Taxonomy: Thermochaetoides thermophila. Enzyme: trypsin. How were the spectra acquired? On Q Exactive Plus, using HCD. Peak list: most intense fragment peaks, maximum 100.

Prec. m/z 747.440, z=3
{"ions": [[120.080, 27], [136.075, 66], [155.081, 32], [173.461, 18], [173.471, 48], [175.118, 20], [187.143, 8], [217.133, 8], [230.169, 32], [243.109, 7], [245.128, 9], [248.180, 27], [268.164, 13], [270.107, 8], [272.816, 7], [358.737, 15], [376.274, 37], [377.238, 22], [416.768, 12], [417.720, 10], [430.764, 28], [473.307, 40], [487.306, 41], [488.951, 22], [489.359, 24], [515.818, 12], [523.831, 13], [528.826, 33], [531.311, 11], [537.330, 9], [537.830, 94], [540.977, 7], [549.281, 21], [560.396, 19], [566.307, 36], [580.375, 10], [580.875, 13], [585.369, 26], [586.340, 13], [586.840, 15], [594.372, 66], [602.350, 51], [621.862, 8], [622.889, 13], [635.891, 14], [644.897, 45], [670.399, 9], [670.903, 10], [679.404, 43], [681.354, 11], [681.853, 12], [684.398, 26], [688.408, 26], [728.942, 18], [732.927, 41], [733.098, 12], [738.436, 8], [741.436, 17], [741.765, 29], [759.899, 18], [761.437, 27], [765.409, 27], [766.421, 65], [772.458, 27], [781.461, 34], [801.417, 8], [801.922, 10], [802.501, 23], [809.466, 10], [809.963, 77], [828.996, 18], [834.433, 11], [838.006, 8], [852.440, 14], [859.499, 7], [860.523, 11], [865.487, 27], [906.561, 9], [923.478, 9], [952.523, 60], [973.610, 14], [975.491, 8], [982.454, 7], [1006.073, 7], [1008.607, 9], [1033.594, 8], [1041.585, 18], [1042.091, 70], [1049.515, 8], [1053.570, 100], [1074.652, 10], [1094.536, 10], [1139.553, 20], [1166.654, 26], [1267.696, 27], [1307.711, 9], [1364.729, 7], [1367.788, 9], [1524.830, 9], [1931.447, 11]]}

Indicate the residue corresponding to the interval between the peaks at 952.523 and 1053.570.
Gap 101.047: threonine (T), residue mass 101.048.

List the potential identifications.
[TMT6plex]-K[TMT6plex]Q[Deamidated]GSITITSVSLPFFR [high, 99%]

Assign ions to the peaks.
1053.570 [y9], 537.830 [b6^2], 594.372 [b7^2], 766.421 [y6], 952.523 [y8], 644.897 [b8^2], 487.306 [b5^2], 566.307 [y4], 781.461 [b11^2], 528.826 [b6-H2O^2], 230.169 [cleaved tag], 741.765 [prec-NH3^3], 430.764 [b4^2], 772.458 [b11-H2O^2], 1267.696 [y11], 120.080 [Imm-F], 865.487 [y7], 688.408 [b9^2], 1166.654 [y10], 585.369 [b7-H2O^2], 549.281 [y4-NH3], 175.118 [y1], 828.996 [b12-H2O^2], 728.942 [b10-H2O^2], 741.436 [prec-H2O^3], 358.737 [b2^2], 635.891 [b8-H2O^2], 973.610 [b5], 860.523 [b4], 1074.652 [b6], 1524.830 [y14], 245.128 [PF internal], 217.133 [PF-CO internal], 838.006 [b12^2], 1033.594 [b15^2]

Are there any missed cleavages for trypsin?
Cleavage was missed after K1, for a total of 1.